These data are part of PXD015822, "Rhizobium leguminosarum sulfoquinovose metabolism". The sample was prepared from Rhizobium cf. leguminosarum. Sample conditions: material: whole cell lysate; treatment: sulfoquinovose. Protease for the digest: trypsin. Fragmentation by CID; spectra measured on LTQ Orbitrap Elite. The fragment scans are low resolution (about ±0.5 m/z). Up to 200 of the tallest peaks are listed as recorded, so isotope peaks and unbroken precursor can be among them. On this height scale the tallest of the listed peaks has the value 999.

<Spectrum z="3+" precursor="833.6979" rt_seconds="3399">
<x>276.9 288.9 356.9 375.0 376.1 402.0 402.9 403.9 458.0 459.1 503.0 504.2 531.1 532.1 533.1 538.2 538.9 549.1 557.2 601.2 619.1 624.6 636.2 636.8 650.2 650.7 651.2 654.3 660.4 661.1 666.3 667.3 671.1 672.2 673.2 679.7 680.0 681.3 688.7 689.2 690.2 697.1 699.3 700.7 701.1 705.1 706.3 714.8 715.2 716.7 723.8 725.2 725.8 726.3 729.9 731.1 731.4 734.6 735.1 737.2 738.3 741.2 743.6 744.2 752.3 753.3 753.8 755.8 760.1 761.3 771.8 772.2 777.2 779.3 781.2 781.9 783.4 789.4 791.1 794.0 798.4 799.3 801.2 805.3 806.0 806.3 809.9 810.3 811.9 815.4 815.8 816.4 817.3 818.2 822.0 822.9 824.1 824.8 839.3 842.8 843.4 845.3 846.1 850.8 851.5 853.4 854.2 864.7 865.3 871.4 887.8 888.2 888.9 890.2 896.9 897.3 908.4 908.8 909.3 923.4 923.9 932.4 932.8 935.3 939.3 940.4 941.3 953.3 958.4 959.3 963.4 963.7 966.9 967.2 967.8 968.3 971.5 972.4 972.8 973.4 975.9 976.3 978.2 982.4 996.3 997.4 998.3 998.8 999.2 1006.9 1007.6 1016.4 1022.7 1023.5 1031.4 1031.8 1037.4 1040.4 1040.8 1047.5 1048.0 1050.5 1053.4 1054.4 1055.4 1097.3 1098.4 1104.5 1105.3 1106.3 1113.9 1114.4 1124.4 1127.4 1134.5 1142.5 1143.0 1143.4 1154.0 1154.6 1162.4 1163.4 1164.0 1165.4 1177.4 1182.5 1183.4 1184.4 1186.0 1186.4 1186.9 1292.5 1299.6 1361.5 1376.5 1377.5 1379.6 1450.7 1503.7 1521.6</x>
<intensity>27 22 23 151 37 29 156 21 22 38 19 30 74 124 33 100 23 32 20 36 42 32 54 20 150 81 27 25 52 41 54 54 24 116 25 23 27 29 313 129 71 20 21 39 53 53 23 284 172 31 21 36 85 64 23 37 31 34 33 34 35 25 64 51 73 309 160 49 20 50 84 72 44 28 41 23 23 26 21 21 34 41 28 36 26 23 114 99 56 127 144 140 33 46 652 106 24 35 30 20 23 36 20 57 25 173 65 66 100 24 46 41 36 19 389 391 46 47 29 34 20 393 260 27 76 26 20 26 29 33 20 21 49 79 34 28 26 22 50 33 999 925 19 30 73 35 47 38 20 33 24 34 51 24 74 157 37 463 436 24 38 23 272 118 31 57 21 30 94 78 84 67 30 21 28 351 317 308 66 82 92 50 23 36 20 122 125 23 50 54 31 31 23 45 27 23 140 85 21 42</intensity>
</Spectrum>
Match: QSGFESASSLEGHEGGWSQSFER
Estimated confidence: near certain, 99%
Alternatives: none in contention
PTMs: none | Formula: C106H151N31O40 | Calculated mass: 2498.0735 Da | Error: -0.6 ppm | Explained intensity: 31% | Backbone bonds with an ion: 15 of 22 | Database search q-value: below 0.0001 | Protein: SRPBCC domain-containing protein (HLI17_00260, A0A7Y2QZZ0) | Location: 124-146 | Observed mass: 2498.072 Da
Peaks accounted for:
532.1 → b5-NH3+
533.1 → b5-NH3+ M+1
538.2 → y4+
549.1 → b5+
636.2 → b6+
650.2 → b13-H2O++
666.3 → y5+
688.7 → y12++
714.8 → b14-H2O++
753.8 → y13++
771.8 → b16-H2O++
809.9 → y14++
853.4 → y15++ or a9+
897.3 → y16++
932.4 → y17++
939.3 → y7+
940.4 → y7+ M+1
975.9 → y18++
1040.4 → y19++
1053.4 → y9+
1054.4 → y9+ M+1
1113.9 → y20++
1142.5 → y21++
1182.5 → y10+
1376.5 → y12+
1377.5 → y12+ M+1
1503.7 → b15+